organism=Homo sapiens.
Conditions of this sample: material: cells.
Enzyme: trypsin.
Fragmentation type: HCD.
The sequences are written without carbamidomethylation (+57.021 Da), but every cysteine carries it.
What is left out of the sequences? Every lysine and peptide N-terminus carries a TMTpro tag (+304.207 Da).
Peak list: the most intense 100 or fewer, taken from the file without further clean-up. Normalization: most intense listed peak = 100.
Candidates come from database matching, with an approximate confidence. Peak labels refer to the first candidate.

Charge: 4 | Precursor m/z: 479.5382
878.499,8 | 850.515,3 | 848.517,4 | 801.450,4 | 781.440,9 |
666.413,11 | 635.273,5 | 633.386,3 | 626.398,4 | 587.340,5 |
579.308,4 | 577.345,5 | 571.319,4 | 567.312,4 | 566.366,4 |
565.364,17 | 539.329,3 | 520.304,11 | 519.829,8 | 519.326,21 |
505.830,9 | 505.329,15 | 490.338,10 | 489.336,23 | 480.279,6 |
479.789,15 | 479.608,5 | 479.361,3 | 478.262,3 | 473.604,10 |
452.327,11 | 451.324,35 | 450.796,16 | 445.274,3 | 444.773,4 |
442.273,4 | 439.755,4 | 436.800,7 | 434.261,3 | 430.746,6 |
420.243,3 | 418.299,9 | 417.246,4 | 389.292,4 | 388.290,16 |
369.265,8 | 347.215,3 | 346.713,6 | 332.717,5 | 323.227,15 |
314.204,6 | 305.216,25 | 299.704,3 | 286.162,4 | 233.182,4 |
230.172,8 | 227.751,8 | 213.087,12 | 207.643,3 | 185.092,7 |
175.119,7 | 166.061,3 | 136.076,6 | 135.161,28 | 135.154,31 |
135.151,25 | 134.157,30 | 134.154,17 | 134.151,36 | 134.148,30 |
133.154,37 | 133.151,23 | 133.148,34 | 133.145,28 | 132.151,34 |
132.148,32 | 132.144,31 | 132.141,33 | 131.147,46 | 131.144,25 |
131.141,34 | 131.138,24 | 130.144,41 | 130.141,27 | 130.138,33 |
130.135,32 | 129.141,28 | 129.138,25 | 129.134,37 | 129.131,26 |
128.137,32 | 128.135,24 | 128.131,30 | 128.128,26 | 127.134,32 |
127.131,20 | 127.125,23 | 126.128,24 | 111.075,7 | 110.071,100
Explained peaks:
Imm-H	110.071
Imm-H isotope	111.075
reporter ion	126.128
reporter ion	127.125
reporter ion	127.131
reporter ion	127.134
reporter ion	128.128
reporter ion	128.131
reporter ion	128.135
reporter ion	128.137
reporter ion	129.131
reporter ion	129.134
reporter ion	129.138
reporter ion	129.141
reporter ion	130.135
reporter ion	130.138
reporter ion	130.141
reporter ion	130.144
reporter ion	131.138
reporter ion	131.141
reporter ion	131.144
reporter ion	131.147
reporter ion	132.141
reporter ion	132.144
reporter ion	132.148
reporter ion	132.151
reporter ion	133.145
reporter ion	133.148
reporter ion	133.151
reporter ion	133.154
reporter ion	134.148
reporter ion	134.151
reporter ion	134.154
reporter ion	134.157
reporter ion	135.151
reporter ion	135.154
reporter ion	135.161
Imm-Y	136.076
whole tag	305.216
b1++	369.265
b5+++	417.246
y5-H2O++	430.746
y5++	439.755
b2++	450.796
y1+	451.324
y1+ isotope	452.327
b3++	519.326
b3++ isotope	519.829
y2+	565.364
y2+ isotope	566.366
y3+	666.413
y4+	781.440
y5+	878.499
Putative IDs:
* KYHPDTNK, probability 99%
Mods: only the fixed ones; Calculated monoisotopic mass: 1914.1145 Da; Explained intensity: 81%; Bonds covered: 7 of 7; From protein: DnaJ homolog subfamily A member 3, mitochondrial (DNAJA3, Q96EY1); Protein positions: 119-126; Protein's organism: Homo sapiens; Measured neutral mass: 1914.124 Da; Residues the ladder does not order: none